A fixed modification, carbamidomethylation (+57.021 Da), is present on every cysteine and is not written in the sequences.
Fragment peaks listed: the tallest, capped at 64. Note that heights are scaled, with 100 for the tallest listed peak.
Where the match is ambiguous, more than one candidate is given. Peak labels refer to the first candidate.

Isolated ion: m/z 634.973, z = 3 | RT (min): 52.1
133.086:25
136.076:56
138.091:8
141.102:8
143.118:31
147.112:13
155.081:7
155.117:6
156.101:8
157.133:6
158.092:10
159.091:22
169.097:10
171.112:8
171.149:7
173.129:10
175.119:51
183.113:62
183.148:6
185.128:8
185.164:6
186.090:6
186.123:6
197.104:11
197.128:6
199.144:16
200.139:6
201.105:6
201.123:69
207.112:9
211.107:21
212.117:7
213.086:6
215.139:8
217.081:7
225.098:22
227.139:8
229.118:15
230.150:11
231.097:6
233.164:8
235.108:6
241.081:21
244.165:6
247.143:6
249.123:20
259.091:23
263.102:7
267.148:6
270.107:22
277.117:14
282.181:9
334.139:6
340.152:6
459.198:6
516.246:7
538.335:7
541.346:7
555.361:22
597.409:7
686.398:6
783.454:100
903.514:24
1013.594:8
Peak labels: y1 = 175.119 | y5 = 555.361 | y6 = 686.398 | y7 = 783.454 | b2 = 229.118 | y1-NH3 = 158.092 | y5-NH3 = 538.335 | b2-H2O = 211.107 | b3-H2O = 340.152 | a2 = 201.123 | internal-PAI = 282.181
Top hit: EVEEFFDSHPMPAIVR (prob. 0.90)
Chemical formula: C86H127N21O26S | Matched intensity: 33% | Cleavages seen: 5 of 15 | Neutral mass: 1901.897 Da | Residues whose order the peaks leave open: E1-V2, E3-H9, P12-V15

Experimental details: The enzyme used for digestion was trypsin. Fragmentation type: HCD.